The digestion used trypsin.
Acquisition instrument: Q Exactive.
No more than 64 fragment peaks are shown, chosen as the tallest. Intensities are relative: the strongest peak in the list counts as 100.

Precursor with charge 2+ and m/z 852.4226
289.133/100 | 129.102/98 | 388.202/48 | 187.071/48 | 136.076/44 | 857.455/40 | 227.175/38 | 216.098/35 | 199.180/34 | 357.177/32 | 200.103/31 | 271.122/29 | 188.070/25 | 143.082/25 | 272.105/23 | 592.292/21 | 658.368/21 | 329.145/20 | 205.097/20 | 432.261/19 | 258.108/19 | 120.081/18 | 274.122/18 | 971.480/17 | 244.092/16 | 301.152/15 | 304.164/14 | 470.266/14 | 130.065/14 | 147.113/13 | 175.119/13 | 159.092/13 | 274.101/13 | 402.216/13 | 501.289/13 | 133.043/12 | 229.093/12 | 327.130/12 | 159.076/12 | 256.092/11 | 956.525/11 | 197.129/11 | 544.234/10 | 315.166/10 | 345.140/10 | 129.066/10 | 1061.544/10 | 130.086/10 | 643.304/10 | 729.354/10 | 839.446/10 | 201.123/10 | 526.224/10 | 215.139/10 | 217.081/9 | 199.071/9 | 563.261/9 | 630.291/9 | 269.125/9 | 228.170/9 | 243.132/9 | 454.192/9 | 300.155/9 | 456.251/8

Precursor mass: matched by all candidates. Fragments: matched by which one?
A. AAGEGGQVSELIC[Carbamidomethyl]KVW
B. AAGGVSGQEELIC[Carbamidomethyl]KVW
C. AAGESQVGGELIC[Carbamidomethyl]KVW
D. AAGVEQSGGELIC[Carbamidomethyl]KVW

Answer: C (AAGESQVGGELIC[Carbamidomethyl]KVW).

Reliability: 99%
Interpreted peaks:
- y1, 205.097
- y2, 304.164
- y3, 432.261
- y4, 592.292
- y9, 1061.544
- b2, 143.082
- b3, 200.103
- b4, 329.145
- b6, 544.234
- b7, 643.304
- b6-H2O, 526.224
- a4, 301.152
- imm. C(cam), 133.043
- imm. W, 159.092